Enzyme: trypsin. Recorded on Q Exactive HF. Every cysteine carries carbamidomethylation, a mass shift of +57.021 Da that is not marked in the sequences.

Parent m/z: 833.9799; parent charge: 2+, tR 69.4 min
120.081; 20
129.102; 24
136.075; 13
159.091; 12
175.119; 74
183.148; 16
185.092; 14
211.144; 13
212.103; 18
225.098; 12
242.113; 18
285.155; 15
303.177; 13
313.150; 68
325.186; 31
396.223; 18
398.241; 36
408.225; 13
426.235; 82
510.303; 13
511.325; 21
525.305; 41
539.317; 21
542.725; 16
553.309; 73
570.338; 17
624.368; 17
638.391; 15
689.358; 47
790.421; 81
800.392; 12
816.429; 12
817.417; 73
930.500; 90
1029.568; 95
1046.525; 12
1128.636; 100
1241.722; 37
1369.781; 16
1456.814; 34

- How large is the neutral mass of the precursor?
  Mass (neutral) 1665.945 Da, computed as (m/z − 1.00728) × 2.

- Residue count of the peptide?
  A total of 17 residues.

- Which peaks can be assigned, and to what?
  y11 at 1128.64, y10 at 1029.57, y9 at 930.50, b5 at 426.24, y1 at 175.12, y8 at 817.42, internal PSGA at 313.15, y7 at 689.36, internal PSGAIV at 525.31, y12 at 1241.72, a5 at 398.24, y15 at 1456.81, b6 at 539.32, a6 at 511.33, internal PSG at 242.11, y14 at 1369.78, a2 at 183.15, b7 at 638.39, internal PS at 185.09, b2 at 211.14, b5-H2O at 408.23, y8-NH3 at 800.39

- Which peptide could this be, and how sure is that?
    IPSGAIVVLQGGEAVTR (99%)

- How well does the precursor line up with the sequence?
  m/z calculated: 833.9780. Resulting error: +2.3 ppm.

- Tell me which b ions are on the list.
  b2, b5, b6 and b7.

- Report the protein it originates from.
  Xaa-Pro dipeptidase (DPMN_175637, A0A9D4IG83), residues 41 to 57.

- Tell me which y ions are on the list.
  y1, y7, y8, y9, y10, y11, y12, y14 and y15.